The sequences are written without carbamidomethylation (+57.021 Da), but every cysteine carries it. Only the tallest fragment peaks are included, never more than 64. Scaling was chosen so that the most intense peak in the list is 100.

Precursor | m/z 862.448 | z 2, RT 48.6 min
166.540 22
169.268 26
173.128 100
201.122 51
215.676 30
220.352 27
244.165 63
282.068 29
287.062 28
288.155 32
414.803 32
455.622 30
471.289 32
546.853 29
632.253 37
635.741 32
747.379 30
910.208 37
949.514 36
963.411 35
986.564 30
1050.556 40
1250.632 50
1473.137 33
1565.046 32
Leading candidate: SLSSVEATFAM[Oxidation]LNLPK
ID confidence: high, 90%
PTMs: oxidation on M11
Theoretical neutral mass: 1722.8862 Da
Intensity explained: 47%
Bond coverage: 7 of 15
Species: Flavobacterium johnsoniae
Measured neutral mass: 1722.881 Da
Residues whose order the peaks leave open: S1-L2, S4-V5, E6-A7, F9-L12, N13-L14, P15-K16
Interpreted peaks:
  244.165 y2
  471.289 y4
  949.514 y8
  1050.556 y9
  1250.632 y11
  201.122 b2
  288.155 b3
  986.564 y9-CH4SO
  173.128 a2

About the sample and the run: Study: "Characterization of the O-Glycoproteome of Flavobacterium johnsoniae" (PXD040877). Biological source: Flavobacterium johnsoniae UW101. Sample details: strain: UW101; extract: SDS-PAGE gel bands, trypsin digest. Peptides were produced with trypsin as the protease. Mass spectrometer used: Orbitrap Fusion Lumos.